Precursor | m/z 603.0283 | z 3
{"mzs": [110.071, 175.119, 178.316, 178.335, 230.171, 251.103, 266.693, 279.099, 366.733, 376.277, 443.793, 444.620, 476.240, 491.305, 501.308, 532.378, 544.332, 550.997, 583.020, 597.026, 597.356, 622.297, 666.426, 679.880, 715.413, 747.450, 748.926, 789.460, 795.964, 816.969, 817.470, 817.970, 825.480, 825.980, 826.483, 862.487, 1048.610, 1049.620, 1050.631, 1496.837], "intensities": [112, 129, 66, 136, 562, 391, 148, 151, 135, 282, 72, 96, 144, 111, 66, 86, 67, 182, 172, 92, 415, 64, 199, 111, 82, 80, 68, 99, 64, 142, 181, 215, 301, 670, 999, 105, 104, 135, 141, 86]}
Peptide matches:
1. [TMT6plex]-MDK[TMT6plex]LEAEK[TMT6plex]R, 0.99
Chemical formula: C70[13C]12H142N17[15N]3O22S
Monoisotopic mass: 1806.0642 Da
Precursor error: -0.6 ppm
Matched intensity: 27%
Organism: Homo sapiens
Precursor neutral mass: 1806.063 Da
What each peak is: y1 175.119, intact tag 230.171, y2++ 266.693, y4++ 366.733, y7+++ 444.620, b2 476.240, y2 532.378, parent-H2O+++ 597.026, parent-NH3+++ 597.356, y7++ 666.426

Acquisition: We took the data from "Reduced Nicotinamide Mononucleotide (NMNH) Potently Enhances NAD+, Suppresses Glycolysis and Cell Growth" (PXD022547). This sample is of Homo sapiens origin. Experimental condition: material: cultured cells. The peptides come from proteins digested with trypsin. The peptide ions were fragmented by HCD; the mass spectrometer was Orbitrap Fusion Lumos.